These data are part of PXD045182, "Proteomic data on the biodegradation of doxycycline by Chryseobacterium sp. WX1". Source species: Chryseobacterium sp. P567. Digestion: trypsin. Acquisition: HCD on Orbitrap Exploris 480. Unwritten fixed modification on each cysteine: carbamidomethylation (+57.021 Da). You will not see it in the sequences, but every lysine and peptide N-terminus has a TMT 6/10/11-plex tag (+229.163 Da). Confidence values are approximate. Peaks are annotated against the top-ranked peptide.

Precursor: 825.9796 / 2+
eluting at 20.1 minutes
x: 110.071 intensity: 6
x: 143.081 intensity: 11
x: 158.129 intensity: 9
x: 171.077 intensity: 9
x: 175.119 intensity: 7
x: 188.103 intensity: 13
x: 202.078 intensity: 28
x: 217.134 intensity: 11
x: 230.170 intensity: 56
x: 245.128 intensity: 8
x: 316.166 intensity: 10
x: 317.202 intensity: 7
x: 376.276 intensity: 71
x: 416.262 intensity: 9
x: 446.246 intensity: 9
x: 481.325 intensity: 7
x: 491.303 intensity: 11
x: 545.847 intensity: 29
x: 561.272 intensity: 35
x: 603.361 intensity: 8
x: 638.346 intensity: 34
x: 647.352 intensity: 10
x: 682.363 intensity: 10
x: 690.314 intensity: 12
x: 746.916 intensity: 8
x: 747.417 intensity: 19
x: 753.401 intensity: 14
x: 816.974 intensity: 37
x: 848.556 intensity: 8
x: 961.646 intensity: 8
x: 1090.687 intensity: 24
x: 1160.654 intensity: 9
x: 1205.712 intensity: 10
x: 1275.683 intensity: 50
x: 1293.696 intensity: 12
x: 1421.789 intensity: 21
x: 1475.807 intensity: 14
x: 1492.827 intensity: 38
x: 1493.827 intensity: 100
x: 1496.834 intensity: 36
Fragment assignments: 230.17 whole tag, 317.20 b1, 376.28 y1, 446.25 b2, 481.33 y4++, 491.30 y2, 545.85 y5++, 561.27 b3, 603.36 y6++, 638.35 b7++, 690.31 b4, 816.97 precursor-H2O++, 848.56 y3, 961.65 y4, 1090.69 y5, 1160.65 b6, 1205.71 y6, 1275.68 b7
Rank 1: SEDELKDK
Match probability: 0.99
Other contenders: none found
Monoisotopic mass: 1649.9445 Da | Matched intensity: 51% | Backbone bonds with an ion: 7 of 7 | Neutral mass: 1649.945 Da | Order not fixed by the main ion series: none